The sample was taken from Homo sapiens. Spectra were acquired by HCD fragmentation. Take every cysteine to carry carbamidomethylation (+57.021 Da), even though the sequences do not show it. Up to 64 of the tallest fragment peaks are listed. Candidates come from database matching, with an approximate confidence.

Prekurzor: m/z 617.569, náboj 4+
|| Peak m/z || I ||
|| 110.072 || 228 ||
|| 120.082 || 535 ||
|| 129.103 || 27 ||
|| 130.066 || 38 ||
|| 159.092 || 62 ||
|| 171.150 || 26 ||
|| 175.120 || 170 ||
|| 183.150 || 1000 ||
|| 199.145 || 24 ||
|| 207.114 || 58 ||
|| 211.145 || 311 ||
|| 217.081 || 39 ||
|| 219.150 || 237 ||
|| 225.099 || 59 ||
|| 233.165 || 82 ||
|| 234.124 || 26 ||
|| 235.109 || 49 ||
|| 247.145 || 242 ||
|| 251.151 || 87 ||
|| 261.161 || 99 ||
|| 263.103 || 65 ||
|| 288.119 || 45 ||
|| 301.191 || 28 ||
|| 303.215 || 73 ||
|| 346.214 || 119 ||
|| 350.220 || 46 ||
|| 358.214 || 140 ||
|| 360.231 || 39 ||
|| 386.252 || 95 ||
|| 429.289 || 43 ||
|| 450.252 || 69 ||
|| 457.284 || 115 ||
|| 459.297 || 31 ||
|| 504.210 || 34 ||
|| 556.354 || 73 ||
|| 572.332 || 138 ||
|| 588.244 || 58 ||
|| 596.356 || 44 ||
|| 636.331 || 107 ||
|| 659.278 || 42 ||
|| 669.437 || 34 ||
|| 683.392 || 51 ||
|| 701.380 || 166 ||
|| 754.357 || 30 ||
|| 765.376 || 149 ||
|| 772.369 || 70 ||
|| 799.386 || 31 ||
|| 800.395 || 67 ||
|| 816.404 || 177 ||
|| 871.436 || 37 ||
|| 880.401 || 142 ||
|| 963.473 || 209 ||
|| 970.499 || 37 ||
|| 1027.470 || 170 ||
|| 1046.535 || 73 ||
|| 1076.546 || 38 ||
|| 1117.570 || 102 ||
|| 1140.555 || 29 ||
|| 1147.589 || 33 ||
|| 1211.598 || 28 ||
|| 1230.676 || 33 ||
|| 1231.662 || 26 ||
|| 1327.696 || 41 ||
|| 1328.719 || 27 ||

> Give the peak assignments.
y1+	175.120
y2+	303.215
y3+	450.252
y4+	636.331
y5+	765.376
y6+	880.401
y7+	1027.470
y8+	1140.555
y9+	1211.598
b2+	211.145
b3+	358.214
b4+	457.284
b5+	556.354
b6+	669.437
y3-CH4SO+	386.252
y4-CH4SO+	572.332
y5-CH4SO+	701.380
y6-CH4SO+	816.404
y7-CH4SO+	963.473
y9-CH4SO+	1147.589
a2+	183.150
a4+	429.289
int VV-CO	171.150
int VV	199.145
int SF-CO	207.114
int TD	217.081
int FV-CO	219.150
int HS	225.099
int IF-CO	233.165
int SF	235.109
int FV	247.145
int LH	251.151
int IF	261.161
int FD	263.103
int TDA	288.119
int FVV	346.214
int VLH	350.220
int IFV	360.231
int IFVV	459.297
imm(H)	110.072
imm(F)	120.082
imm(W)	159.092

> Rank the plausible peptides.
* PIFVVLHSFTDAIFDEWM[Oxidation]KR	0.99

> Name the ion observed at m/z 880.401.
It is y6+ at m/z 880.401: the last 6 residues (DEWMKR), charge 1+.